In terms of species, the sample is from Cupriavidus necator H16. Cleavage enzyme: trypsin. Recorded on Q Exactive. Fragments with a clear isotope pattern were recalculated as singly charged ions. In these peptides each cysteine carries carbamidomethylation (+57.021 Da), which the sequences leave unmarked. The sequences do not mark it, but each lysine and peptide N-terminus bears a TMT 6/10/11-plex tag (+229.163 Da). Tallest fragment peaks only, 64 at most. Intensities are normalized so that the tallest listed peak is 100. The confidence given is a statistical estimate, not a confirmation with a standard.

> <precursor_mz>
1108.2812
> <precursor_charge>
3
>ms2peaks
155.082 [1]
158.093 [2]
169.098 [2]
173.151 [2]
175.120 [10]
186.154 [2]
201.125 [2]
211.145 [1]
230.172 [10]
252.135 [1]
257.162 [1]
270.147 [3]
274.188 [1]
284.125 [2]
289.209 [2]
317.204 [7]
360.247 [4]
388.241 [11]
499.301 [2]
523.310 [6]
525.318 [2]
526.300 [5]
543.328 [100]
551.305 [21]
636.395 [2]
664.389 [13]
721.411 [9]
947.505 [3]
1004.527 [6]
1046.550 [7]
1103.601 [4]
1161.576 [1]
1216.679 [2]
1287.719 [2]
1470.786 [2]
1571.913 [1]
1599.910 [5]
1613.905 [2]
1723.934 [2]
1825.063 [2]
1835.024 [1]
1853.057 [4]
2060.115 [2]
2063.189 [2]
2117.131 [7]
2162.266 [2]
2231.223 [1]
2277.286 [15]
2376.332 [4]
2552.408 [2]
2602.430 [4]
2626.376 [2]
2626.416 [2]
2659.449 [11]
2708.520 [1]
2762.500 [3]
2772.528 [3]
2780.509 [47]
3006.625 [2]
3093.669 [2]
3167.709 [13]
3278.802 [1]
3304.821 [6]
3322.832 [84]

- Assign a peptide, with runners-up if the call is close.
  SAYLGPEGVLAGVRPGVPLVDSSTIDPATVR
Assignment confidence: 99%

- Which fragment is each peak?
  175.12 is y1, 274.19 is y2, 543.33 is y5, 1046.55 is y10, 1161.58 is y11, 1470.79 is y14, 1723.93 is y17, 2376.33 is y24, 2602.43 is y26, 2659.45 is y27, 2772.53 is y28, 3006.63 is y30, 317.20 is b1, 388.24 is b2, 551.31 is b3, 664.39 is b4, 721.41 is b5, 947.51 is b7, 1004.53 is b8, 1103.60 is b9, 1216.68 is b10, 1287.72 is b11, 1599.91 is b14, 1853.06 is b17, 2063.19 is b19, 2162.27 is b20, 2277.29 is b21, 2552.41 is b24, 2780.51 is b26, 158.09 is y1-NH3, 257.16 is y2-NH3, 525.32 is y5-H2O, 526.30 is y5-NH3, 2762.50 is b26-H2O, 289.21 is a1, 360.25 is a2, 523.31 is a3, 636.40 is a4, 1571.91 is a14, 1825.06 is a17, 3322.83 is precursor, 155.08 is internal-GP, 169.10 is internal-PA, 201.13 is internal-TV, 211.15 is internal-PL, 252.14 is internal-PAT-H2O, 270.15 is internal-PAT, 284.13 is internal-GPE, 230.17 is intact tag

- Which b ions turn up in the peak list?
  b1, b2, b3, b4, b5, b7, b8, b9, b10, b11, b14, b17, b19, b20, b21, b24 and b26.

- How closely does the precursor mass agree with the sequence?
  Calculated m/z 1108.2785 implies an error of +2.5 ppm.